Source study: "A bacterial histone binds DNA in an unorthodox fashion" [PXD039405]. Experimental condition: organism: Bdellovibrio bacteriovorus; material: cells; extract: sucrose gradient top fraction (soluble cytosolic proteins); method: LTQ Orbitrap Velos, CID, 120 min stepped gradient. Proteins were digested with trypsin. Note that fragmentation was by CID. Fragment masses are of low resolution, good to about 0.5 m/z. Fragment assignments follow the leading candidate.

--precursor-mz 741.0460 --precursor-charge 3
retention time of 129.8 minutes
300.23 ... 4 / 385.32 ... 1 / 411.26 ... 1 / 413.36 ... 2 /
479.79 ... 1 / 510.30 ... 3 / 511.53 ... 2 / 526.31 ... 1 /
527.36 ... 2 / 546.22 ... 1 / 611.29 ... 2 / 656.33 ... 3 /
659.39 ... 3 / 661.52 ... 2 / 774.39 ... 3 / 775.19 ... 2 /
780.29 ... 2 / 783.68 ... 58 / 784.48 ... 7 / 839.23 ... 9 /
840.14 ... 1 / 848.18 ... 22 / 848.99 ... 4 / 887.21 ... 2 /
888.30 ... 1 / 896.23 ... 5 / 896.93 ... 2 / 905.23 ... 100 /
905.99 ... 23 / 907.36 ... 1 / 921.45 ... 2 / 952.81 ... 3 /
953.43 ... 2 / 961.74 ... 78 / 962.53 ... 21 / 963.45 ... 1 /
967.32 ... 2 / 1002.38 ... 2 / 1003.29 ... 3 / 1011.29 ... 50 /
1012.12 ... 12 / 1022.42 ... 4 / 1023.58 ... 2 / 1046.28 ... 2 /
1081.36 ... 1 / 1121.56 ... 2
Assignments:
659.39  y5
774.39  y6 +D
921.45  y7 +F
1022.42  y8 +T
1121.56  y9 +V
783.68  y13++
848.18  y14++ +E
905.23  y15++ +N
961.74  y16++ +L
1011.29  y17++ +V
300.23  b3 +AEV
656.33  b6 +LNE
510.30  b5-NH3
1023.58  y8 M+1
What it could be:
1. AEVLNEPFSLVTFDIDHFK [99%]
Modified residues: none | Monoisotopic mass: 2220.1103 Da | Precursor mass error: +2.6 ppm | Intensity explained: 73% | Cleavages seen: 10 of 18 | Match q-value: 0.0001 | Protein's organism: Bdellovibrio bacteriovorus | Measured neutral mass: 2220.116 Da | Order not shown by the fragments: A1-E2, P7-L10, I15-K19